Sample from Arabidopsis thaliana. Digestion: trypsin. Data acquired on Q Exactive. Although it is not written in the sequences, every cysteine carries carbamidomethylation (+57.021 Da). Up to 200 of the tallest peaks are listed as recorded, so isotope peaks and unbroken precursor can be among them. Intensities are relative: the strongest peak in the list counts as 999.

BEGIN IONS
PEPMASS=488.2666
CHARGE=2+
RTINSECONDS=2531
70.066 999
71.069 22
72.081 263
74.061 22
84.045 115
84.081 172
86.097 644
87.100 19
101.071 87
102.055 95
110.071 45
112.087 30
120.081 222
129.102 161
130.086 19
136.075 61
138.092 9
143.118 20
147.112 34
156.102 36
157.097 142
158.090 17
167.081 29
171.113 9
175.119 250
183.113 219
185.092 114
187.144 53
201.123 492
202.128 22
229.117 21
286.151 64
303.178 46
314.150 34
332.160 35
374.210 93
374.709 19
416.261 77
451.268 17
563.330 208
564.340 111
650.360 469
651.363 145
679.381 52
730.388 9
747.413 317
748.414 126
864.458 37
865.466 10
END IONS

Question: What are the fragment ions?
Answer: 70.066 P immonium | 71.069 P immonium M+1 | 72.081 V immonium | 84.045 E-H2O immonium | 86.097 L/I immonium | 87.100 L/I immonium M+1 | 101.071 Q immonium | 102.055 a1+ | 112.087 R-NH3 immonium | 120.081 F immonium | 157.097 internal PS-CO | 158.090 y1-NH3+ | 167.081 internal PS-H2O | 175.119 y1+ | 185.092 internal PS | 201.123 a2+ | 202.128 a2+ M+1 | 229.117 b2+ | 286.151 y2-NH3+ | 303.178 y2+ | 314.150 internal PSF-H2O | 332.160 internal PSF | 374.210 y6++ | 374.709 y6++ M+1 | 416.261 y3+ | 563.330 y4+ | 650.360 y5+ | 651.363 y5+ M+1 | 730.388 y6-NH3+ | 747.413 y6+ | 748.414 y6+ M+1

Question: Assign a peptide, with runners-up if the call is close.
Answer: EVPSFIQR
Assignment confidence: almost certain

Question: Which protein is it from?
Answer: Phosphoinositide phospholipase C 2 (PLC2, Q39033), residues 277 to 284; the same sequence is also encoded elsewhere (other genes: 1).

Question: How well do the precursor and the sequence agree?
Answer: The error is +0.1 ppm, given a calculated m/z of 488.2665.

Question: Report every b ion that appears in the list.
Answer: b2.